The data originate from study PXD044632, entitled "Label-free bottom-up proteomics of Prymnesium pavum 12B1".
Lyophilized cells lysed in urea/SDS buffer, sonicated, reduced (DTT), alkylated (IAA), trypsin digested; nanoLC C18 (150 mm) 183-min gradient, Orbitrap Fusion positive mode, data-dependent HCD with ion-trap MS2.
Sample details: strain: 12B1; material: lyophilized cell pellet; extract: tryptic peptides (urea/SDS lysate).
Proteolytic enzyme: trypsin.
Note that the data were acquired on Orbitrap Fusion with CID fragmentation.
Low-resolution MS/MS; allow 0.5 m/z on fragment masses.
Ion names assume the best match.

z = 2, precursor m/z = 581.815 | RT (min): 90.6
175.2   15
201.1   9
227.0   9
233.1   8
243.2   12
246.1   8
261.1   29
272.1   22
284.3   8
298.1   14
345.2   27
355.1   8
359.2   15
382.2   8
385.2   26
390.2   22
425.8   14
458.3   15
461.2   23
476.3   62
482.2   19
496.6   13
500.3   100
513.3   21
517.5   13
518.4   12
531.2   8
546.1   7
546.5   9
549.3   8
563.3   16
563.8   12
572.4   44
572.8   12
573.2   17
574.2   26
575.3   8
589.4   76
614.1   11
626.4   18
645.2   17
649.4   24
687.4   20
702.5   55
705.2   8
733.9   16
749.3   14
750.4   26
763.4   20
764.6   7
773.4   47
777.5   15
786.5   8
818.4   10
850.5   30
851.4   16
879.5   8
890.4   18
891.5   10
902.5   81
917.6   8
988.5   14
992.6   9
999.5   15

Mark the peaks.
175.2: y1; 233.1: a2; 243.2: b2-H2O; 261.1: b2; 345.2: y3; 390.2: b3; 458.3: y4-H2O; 461.2: b4; 476.3: y4; 500.3: y9(2+); 572.8: precursor-H2O(2+); 589.4: y5; 687.4: b6; 702.5: y6; 773.4: y7; 818.4: b7; 902.5: y8; 988.5: b9; 999.5: y9

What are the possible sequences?
YPEALLMAVR
Match confidence: 0.99

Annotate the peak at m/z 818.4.
For m/z 818.4, the assignment is b7: the first 7 residues (YPEALLM), charge 1+.